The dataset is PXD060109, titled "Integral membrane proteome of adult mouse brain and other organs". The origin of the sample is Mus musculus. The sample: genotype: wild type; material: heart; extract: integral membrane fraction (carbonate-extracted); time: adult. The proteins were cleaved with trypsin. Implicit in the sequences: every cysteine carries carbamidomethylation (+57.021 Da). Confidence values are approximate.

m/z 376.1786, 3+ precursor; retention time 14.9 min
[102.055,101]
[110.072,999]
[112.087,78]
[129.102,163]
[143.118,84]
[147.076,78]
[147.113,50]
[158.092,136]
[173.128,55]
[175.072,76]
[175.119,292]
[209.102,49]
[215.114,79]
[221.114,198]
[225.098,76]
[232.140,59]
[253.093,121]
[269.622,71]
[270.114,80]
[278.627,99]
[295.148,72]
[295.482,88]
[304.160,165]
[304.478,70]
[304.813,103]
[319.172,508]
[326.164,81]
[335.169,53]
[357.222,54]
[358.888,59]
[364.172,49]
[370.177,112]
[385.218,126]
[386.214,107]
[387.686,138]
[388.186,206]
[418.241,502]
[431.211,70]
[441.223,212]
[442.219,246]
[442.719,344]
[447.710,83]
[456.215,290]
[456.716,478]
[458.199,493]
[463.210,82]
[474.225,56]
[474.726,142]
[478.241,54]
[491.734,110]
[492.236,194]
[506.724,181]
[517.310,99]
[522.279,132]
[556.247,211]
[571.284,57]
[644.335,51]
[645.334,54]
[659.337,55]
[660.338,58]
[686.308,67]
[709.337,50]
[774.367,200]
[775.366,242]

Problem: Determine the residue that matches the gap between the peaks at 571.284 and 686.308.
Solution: Gap 115.024: asparagine (N) with deamidation, residue mass 115.027.

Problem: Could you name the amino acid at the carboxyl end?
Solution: Arginine, R.

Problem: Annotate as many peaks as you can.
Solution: a1+ 102.055 | Imm-H 110.072 | Imm-R-NH3 112.087 | y1-NH3+ 158.092 | y1+ 175.119 | y3++ 221.114 | y4-H2O++ 269.622 | y4-NH3++ 270.114 | y4++ 278.627 | y2+ 304.160 | y5-H2O++ 326.164 | y5++ 335.169 | p-H2O+++ 370.177 | y3+ 441.223 | b4+ 458.199 | y4+ 556.247 | b5+ 571.284 | b6+ 686.308

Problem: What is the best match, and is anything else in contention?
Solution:
1. ERGDIN(deam)HER (0.98)